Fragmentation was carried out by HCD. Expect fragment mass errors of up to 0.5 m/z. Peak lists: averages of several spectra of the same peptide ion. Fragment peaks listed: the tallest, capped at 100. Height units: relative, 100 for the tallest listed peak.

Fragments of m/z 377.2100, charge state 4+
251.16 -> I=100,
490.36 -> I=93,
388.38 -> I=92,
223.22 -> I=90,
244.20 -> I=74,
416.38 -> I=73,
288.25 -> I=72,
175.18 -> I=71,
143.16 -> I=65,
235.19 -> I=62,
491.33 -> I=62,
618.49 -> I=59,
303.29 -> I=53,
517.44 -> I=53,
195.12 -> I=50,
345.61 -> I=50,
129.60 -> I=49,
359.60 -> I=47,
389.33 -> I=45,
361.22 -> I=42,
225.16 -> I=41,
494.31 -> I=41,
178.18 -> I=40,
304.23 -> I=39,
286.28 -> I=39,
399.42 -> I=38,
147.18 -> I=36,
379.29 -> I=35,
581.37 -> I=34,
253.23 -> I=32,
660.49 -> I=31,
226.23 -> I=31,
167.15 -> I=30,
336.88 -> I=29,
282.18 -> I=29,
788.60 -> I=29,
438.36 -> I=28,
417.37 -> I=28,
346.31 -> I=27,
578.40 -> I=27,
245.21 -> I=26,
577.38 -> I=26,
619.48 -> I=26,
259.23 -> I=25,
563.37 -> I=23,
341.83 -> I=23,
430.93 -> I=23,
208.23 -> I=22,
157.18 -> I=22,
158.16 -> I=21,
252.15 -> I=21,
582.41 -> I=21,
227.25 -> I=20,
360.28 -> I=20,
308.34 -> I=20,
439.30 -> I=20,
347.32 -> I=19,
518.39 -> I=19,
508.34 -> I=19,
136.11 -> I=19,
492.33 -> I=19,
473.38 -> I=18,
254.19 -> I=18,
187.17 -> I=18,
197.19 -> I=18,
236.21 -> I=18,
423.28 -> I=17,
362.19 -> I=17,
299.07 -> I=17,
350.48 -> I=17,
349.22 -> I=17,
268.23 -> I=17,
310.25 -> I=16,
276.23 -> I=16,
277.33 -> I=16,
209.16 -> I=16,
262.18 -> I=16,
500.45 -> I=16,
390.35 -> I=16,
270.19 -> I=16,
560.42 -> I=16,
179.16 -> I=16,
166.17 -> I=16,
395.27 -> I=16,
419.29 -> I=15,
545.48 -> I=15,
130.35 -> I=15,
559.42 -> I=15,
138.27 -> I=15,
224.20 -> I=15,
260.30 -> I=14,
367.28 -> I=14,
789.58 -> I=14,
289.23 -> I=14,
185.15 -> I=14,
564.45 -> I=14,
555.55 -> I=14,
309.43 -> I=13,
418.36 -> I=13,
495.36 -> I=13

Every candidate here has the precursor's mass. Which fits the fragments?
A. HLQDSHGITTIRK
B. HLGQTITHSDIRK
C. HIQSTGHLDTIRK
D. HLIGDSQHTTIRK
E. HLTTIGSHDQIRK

A, i.e. HLQDSHGITTIRK. Per candidate, the matched b and y ions number 19 for A, 13 for B, 14 for C, 15 for D and 9 for E.

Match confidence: confident
Fragment matches:
- b_2, 251.16
- b_7^2, 388.38
- a_2, 223.22
- y_3, 416.38
- y_5, 618.49
- y_2, 303.29
- y_4, 517.44
- b_6^2, 359.60
- b_3-18, 361.22
- b_4, 494.31
- y_1, 147.18
- b_3, 379.29
- b_5, 581.37
- y_7, 788.60
- y_3+i, 417.37
- y_5+i, 619.48
- b_5-18, 563.37
- y_4+i, 518.39
- y_7+i, 789.58